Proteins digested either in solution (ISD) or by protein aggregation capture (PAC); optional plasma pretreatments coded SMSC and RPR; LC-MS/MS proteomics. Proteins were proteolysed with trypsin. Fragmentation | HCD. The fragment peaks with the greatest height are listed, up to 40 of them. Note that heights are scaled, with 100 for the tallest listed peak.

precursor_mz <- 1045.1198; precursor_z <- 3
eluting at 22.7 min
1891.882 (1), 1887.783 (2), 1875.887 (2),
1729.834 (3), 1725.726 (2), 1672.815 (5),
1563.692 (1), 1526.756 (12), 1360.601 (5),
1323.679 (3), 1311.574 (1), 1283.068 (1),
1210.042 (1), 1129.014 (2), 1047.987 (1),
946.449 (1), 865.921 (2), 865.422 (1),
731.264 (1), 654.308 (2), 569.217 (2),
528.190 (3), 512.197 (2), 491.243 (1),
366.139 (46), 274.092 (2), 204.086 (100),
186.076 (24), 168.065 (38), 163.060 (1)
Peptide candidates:
#1 IVN[+1809.6661]ETLYENTK (90%)
Mods: an N-glycan of composition HexNAc5Hex4Fuc1 on N3; Chemical formula: C128H209N19O70; Calculated mass: 3132.3379 Da; Explained intensity: 92%; Precursor neutral mass: 3132.338 Da; Order taken from the database: I1-L6, E8-K11
Peak labels:
ion	m/z
HexNAc oxonium	204.086
HexHexNAc oxonium	366.139
HexNAc-2H2O oxonium	168.065
HexNAc-H2O oxonium	186.076
Y1	1526.756
Y1+Fuc	1672.815
Y2	1729.834
Hex2HexNAc oxonium	528.190
Y0	1323.679
y5	654.308
Y2(2+) M+1	865.921
Y2+Fuc	1875.887
HexHexNAcFuc oxonium	512.197
Y3	1891.882
Y2(2+)	865.422
y4	491.243
Y3(2+)	946.449